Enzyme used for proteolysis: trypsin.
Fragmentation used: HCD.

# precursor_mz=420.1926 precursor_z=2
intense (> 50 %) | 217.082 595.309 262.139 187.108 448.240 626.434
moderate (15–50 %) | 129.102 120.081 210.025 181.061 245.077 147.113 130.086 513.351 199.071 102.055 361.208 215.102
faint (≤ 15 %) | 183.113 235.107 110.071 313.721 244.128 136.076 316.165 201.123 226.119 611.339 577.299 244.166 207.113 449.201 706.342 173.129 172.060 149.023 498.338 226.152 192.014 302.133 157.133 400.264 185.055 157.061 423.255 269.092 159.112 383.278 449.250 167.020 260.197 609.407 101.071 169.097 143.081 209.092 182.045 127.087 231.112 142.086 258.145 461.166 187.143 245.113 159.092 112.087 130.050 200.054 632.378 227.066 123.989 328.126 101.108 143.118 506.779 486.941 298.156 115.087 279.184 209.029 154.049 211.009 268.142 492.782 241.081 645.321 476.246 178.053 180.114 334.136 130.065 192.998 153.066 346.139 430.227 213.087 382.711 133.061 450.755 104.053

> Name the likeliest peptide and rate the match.
DEFSVDK
Confidence: 0.99

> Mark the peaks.
y1 at 147.113, y2 at 262.139, y3 at 361.208, y4 at 448.240, y5 at 595.309, y5²⁺ at 298.156, b2 at 245.077, y1-H2O at 129.102, y1-NH3 at 130.086, y2-H2O at 244.128, y2-NH3 at 245.113, y4-H2O at 430.227, y5-H2O at 577.299, y6-H2O at 706.342, b2-H2O at 227.066, b4-H2O at 461.166, a2 at 217.082, int. SV-CO at 159.112, int. SV-H2O at 169.097, int. SV at 187.108, int. FS-CO at 207.113, int. VD at 215.102, int. FS at 235.107, int. SVD at 302.133, int. FSVD at 449.201, imm. K at 101.108, imm. E at 102.055, imm. F at 120.081

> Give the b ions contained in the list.
b2.

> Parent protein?
Microtubule-associated protein 2 (MAP2, P11137), residues 927 to 933.

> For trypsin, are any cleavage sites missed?
No missed sites.

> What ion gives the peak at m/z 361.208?
That peak, m/z 361.208, is y3: the last 3 residues (VDK), charge 1+.